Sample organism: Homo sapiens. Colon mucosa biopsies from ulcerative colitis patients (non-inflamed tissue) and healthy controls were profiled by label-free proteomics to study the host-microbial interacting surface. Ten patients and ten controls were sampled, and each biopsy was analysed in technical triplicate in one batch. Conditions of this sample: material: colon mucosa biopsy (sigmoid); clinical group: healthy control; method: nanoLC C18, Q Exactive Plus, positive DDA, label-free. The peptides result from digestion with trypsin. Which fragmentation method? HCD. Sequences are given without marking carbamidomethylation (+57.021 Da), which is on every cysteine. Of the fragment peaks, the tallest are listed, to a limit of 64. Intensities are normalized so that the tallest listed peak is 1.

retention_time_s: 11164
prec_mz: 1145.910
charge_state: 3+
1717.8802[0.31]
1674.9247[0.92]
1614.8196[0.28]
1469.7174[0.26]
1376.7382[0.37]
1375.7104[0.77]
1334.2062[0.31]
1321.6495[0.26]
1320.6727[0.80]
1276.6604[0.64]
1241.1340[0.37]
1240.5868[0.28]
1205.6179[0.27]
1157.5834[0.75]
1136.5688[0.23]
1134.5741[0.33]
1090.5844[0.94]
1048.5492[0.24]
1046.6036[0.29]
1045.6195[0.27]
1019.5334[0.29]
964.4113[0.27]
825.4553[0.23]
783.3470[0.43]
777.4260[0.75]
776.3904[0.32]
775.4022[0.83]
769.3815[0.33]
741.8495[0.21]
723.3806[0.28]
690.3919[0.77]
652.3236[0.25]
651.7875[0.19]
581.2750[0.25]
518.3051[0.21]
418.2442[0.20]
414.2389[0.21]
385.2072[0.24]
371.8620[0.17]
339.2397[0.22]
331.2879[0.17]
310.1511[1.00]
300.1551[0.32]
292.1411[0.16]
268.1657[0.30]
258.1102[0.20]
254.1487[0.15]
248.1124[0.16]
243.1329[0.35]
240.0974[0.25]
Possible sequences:
#1 AHTTSTGLWGLVNNAGHNEVVADAELSPVATFR picked at isotope +1 (0.55)
#2 AHTTSTGLWGLVN[Deamidated]NAGHNEVVADAELSPVATFR (0.15)
#3 AHTTSTGLWGLVNN[Deamidated]AGHNEVVADAELSPVATFR (0.15)
#4 other (0.15)
Measured neutral mass: 3434.708 Da (M+1 peak)
Assigned peaks (first sequence): EL internal at 243.1329, ADA internal at 258.1102, PVA internal at 268.1657, b3-H2O at 292.1411, b3 at 310.1511, VVAD internal at 385.2072, b6-H2O at 581.2750, y6 at 690.3919, b8 at 769.3815, y7 at 777.4260, y9 at 1019.5334, y10 at 1090.5844, y11 at 1205.6179, y12 at 1276.6604, b13-H2O at 1320.6727, b13-NH3 at 1321.6495, y13 at 1375.7104, y16 at 1717.8802